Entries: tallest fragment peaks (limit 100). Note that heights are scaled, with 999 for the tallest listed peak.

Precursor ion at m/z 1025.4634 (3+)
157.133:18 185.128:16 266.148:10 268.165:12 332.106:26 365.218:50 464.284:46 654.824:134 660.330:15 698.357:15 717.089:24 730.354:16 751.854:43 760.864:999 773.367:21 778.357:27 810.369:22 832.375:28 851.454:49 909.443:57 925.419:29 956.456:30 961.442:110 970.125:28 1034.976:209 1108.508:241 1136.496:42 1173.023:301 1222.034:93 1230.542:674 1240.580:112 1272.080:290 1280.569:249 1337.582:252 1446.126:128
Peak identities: a2 = 157.133, b2 = 185.128, b3-H2O = 268.165, internal TDD = 332.106, y10++ = 654.824, y12-H2O++ = 751.854, y12++ = 760.864, y16++ = 961.442, y17++ = 1034.976, y18++ = 1108.508, y19++ = 1173.023, y20-NH3++ = 1222.034, y20++ = 1230.542, y22++ = 1337.582
Likeliest peptide: ALTDDVDEFFSQADPDRENLC[+57.0215]LYGQR (90%)
Molecular formula: C131H196N36O48S
Matched intensity: 71%
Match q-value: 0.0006
Protein: Alfin N-terminal domain-containing protein (PPAR00522_LOCUS1895, A0A7S0YAB0)
Location: 24-49
Measured neutral mass: 3073.368 Da

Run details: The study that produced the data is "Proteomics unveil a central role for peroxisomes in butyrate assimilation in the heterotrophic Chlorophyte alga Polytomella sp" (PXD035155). Taxon: Polytomella sp. SAG 198.80. Recorded for this sample: strain: SAG 198.80; material: cells; medium: HBP medium with butyrate (1 gC/L); time: exponential growth phase. Proteins were subjected to digestion with trypsin. Acquisition was done on Q Exactive HF.